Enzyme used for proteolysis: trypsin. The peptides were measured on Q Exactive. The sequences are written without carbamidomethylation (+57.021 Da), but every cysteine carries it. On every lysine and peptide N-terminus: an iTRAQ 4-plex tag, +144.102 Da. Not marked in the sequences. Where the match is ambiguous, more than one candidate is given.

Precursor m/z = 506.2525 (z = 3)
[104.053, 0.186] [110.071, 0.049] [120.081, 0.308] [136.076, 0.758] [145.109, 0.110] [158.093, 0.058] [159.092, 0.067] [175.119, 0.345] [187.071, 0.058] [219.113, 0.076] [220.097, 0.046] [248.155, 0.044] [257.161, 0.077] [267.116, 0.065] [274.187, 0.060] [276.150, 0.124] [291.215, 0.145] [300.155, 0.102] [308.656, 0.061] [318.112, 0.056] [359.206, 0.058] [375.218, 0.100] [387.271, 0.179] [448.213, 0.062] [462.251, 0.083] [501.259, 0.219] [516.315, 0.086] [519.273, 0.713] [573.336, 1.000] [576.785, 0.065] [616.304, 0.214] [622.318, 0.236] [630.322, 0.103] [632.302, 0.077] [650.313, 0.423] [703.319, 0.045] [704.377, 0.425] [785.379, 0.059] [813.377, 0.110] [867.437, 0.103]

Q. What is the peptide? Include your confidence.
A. MVSGMYMGELVR
Match confidence: secure

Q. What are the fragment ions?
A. y1 +R 175.119; y2 +V 274.187; y3 +L 387.271; y4 +E 516.315; y5 +G 573.336; y6 +M 704.377; y7 +Y 867.437; b1 +M 276.150; b2 +V 375.218; b3 +S 462.251; b4 +G 519.273; b5 +M 650.313; b6 +Y 813.377; y1-NH3 158.093; y2-NH3 257.161; b4-H2O 501.259; b5-H2O 632.302; a1 248.155; a5 622.318; a6 785.379; GE internal 187.071; GEL internal 300.155; MGE internal 318.112; M immonium 104.053; Y immonium 136.076; cleaved tag 145.109

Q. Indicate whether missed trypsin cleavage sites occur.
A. Zero missed sites.

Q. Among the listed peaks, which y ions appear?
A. y1, y2, y3, y4, y5, y6 and y7.